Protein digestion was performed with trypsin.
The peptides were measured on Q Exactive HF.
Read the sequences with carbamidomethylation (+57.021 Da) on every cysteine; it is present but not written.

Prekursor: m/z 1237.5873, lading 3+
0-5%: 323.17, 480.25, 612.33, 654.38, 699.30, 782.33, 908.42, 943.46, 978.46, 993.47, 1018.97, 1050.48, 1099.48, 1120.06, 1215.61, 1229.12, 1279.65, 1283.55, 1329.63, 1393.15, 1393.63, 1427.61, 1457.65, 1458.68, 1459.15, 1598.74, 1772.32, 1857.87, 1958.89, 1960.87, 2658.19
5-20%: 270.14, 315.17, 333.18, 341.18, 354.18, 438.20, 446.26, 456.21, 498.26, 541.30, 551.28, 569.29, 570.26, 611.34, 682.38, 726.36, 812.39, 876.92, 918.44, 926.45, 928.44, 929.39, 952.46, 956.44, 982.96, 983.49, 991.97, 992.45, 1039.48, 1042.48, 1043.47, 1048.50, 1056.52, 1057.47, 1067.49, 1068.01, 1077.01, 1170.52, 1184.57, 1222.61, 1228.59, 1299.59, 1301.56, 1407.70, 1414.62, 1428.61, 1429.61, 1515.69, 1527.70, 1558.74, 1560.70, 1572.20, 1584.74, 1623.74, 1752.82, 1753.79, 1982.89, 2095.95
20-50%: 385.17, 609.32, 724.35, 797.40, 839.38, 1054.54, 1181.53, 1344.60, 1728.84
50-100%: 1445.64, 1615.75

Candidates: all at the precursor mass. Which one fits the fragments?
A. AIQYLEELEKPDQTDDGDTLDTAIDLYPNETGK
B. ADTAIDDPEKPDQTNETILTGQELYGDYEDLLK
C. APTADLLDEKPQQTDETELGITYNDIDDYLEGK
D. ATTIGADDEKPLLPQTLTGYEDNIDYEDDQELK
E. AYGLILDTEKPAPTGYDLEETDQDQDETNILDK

C (APTADLLDEKPQQTDETELGITYNDIDDYLEGK).

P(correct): 0.99
Labelled peaks: {"y3": 333.18, "y4": 446.26, "y5": 609.32, "y6": 724.35, "y7": 839.38, "y8": 952.46, "y9": 1067.49, "y10": 1181.53, "y11": 1344.60, "y12": 1445.64, "y13": 1558.74, "y14": 1615.75, "y15": 1728.84, "y16": 1857.87, "y24++": 1393.15, "b3": 270.14, "b4": 341.18, "b5": 456.21, "b6": 569.29, "b7": 682.38, "b8": 797.40, "b9": 926.45, "b10": 1054.54, "b12": 1279.65, "b13": 1407.70, "b15++": 812.39, "b16": 1752.82, "b16++": 876.92, "b18": 1982.89, "b18++": 991.97, "b19++": 1048.50, "b20++": 1077.01, "y3-H2O": 315.17, "y9-NH3": 1050.48, "y12-H2O": 1427.61, "y12-NH3": 1428.61, "y14-NH3": 1598.74, "b4-H2O": 323.17, "b5-H2O": 438.20, "b6-H2O": 551.28, "b17-H2O++": 918.44, "b18-H2O++": 982.96, "b20-H2O++": 1068.01, "a6": 541.30, "a7": 654.38, "internal PQQ": 354.18, "internal PTAD": 385.17, "internal PTADL": 498.26, "internal PTADLL": 611.34, "internal PQQTDE": 699.30, "y12-NH3 isotope": 1429.61}